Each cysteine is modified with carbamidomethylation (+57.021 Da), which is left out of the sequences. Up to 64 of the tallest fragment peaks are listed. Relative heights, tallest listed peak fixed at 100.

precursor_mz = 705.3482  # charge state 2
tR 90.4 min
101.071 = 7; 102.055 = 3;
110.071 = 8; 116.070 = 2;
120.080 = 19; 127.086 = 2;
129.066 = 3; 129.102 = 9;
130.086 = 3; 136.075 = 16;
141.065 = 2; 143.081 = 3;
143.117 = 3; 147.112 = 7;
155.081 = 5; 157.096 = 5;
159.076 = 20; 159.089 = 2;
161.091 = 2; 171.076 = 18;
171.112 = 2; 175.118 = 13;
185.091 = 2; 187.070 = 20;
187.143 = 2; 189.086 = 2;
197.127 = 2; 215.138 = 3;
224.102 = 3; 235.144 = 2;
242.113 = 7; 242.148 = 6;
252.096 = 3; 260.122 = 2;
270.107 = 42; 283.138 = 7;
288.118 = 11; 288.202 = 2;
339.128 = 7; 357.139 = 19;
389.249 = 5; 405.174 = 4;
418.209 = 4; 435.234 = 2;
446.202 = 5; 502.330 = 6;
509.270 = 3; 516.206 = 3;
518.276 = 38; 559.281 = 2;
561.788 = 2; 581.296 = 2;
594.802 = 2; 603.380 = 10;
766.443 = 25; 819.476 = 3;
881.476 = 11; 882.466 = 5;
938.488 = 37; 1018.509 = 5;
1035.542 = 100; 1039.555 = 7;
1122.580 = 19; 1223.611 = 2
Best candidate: DATSPGDYTLTLR (confidence 99%)
Formula: C60H96N16O23
Theoretical neutral mass: 1408.6834 Da
Mass error: -1.1 ppm
Bond coverage: 11 of 12
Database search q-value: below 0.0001
Measured neutral mass: 1408.682 Da
Stretches of unproven order: D1-A2
Annotated peaks:
127.086 internal PG-CO
136.075 imm(Y)
155.081 internal PG
157.096 internal SP-CO
159.076 a2
161.091 internal TS-CO
171.076 internal TS-H2O
175.118 y1
185.091 internal SP
187.070 b2
187.143 internal TL-CO
189.086 internal TS
197.127 internal TL-H2O
215.138 internal TL
224.102 internal SPG-H2O
242.113 internal SPG
260.122 a3
270.107 b3-H2O
288.118 b3
288.202 y2
357.139 b4-H2O
389.249 y3
502.330 y4
509.270 y9-H2O++
518.276 y9++
561.788 y10++
603.380 y5
766.443 y6
881.476 y7
938.488 y8
1018.509 y9-NH3
1035.542 y9
1122.580 y10
1223.611 y11

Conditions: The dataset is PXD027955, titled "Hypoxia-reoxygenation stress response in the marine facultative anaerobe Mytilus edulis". The analysed material came from Mytilus edulis. Recorded for this sample: material: digestive gland mitochondria; extract: phosphoprotein enrichment; treatment: normoxic control. The digesting enzyme was trypsin. Spectra from Q Exactive.